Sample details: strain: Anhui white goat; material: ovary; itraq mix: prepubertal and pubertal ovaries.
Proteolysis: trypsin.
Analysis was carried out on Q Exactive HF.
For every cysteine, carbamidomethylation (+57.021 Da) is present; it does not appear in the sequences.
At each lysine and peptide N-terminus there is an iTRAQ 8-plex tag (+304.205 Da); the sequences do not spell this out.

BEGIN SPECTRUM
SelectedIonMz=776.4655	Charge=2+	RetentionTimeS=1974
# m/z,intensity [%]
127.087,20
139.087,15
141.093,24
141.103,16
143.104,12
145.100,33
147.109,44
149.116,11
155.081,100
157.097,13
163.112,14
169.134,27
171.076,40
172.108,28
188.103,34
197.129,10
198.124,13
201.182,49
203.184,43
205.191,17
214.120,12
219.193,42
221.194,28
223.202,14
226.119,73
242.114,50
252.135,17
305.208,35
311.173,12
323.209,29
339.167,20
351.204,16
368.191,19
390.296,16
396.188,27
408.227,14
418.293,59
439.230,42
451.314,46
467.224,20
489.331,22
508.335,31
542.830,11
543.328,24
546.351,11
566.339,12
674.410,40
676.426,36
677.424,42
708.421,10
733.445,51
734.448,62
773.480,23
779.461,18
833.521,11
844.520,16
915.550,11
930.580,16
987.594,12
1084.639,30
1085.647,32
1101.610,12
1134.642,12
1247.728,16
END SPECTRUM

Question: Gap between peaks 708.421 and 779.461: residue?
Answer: Between the peaks lies a gap of 71.040, matching alanine (A), for which the residue mass is 71.037.

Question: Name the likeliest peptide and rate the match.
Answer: {"IAGQVAAAN[Deamidated]K": "99%"}

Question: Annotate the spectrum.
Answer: 418.293 [b(1)], 451.314 [y(1)], 674.410 [b(4)], 305.208 [whole tag], 773.480 [b(5)], 489.331 [b(2)], 779.461 [y(5)], 844.520 [b(6)], 390.296 [a(1)], 566.339 [y(2)], 1101.610 [b(9)], 1134.642 [y(9)], 915.550 [b(7)], 546.351 [b(3)], 708.421 [y(4)]